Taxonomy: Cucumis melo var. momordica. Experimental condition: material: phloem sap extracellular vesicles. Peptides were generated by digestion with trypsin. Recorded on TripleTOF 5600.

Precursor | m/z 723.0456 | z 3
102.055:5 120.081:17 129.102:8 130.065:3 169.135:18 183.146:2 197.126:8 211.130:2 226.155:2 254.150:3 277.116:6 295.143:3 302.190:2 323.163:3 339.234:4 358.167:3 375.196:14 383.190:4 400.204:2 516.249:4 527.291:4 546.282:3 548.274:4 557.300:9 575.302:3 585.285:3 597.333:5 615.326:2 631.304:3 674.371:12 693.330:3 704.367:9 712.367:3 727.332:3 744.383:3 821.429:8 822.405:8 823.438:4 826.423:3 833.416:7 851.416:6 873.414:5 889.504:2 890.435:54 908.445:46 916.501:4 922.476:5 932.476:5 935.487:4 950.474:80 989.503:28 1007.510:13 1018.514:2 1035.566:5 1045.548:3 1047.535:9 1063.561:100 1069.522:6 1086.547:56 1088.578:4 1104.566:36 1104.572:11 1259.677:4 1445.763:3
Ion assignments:
m/z 1063.561: b9
m/z 950.474: b8
m/z 1086.547: y10-H2O
m/z 890.435: y8-H2O
m/z 908.445: y8
m/z 1104.566: y10
m/z 989.503: y9-H2O
m/z 120.081: imm. F
m/z 375.196: y3
m/z 1007.510: y9
m/z 674.371: b6
m/z 704.367: y6-H2O
m/z 557.300: y5-H2O
m/z 821.429: b7
m/z 197.126: int. PV
m/z 129.102: y1-H2O
m/z 833.416: y7-H2O
m/z 277.116: int. FE
m/z 851.416: y7
m/z 1035.566: a9
m/z 102.055: imm. E
m/z 922.476: a8
m/z 932.476: b8-H2O
m/z 1259.677: b11
m/z 339.234: b3
m/z 527.291: b5
m/z 383.190: int. PVGE
m/z 254.150: int. PVG
m/z 1045.548: b9-H2O
m/z 358.167: y3-NH3
m/z 575.302: y5
m/z 631.304: int. PVGEFT
m/z 295.143: int. FF
m/z 1445.763: b13
m/z 226.155: b2
Best match: KPIGMFFELPVGEFTVNNK
Confidence: confident
PTMs: none
Monoisotopic mass: 2166.1183 Da
Error: -1.6 ppm
Explained intensity: 82%
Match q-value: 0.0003
Species: Cucumis melo
Precursor neutral mass: 2166.115 Da